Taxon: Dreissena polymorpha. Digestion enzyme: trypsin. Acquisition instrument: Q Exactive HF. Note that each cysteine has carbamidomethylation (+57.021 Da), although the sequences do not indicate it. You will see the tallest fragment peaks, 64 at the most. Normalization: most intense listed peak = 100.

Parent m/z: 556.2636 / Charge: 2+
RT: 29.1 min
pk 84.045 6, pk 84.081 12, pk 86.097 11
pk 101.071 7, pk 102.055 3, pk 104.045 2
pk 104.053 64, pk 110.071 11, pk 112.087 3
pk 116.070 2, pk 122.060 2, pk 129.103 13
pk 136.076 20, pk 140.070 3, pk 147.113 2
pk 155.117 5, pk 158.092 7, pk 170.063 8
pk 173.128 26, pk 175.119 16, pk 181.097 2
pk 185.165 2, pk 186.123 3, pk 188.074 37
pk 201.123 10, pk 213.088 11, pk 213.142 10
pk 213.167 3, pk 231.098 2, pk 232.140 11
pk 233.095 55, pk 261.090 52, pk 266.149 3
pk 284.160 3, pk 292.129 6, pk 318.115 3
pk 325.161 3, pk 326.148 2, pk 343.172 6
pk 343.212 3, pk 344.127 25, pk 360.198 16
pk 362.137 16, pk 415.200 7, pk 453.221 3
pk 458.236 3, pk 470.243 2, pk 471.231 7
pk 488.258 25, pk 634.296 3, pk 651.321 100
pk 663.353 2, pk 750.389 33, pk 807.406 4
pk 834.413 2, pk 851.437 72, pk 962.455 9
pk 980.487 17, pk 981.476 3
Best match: METVYQQGR
Match confidence: secure, 99%
Lower-ranked matches: none
Mods: none | Molecular formula: C46H74N14O16S | Calculated mass: 1110.5128 Da | Share of listed intensity explained: 78% | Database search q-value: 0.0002 | Measured neutral mass: 1110.513 Da | Residues the ladder does not order: none
Labelled peaks: Imm-E-H2O = 84.05, Imm-Q = 101.07, Imm-E = 102.06, Imm-M = 104.05, Imm-R-NH3 = 112.09, Imm-Y = 136.08, y1-NH3 = 158.09, int. TV-CO = 173.13, y1 = 175.12, int. TV = 201.12, int. ET-H2O = 213.09, int. ET = 231.10, y2 = 232.14, a2 = 233.10, b2 = 261.09, int. YQ = 292.13, y3-NH3 = 343.17, b3-H2O = 344.13, y3 = 360.20, b3 = 362.14, y4-NH3 = 471.23, y4 = 488.26, y5-NH3 = 634.30, y5 = 651.32, y6 = 750.39, y7-NH3 = 834.41, y7 = 851.44, y8 = 980.49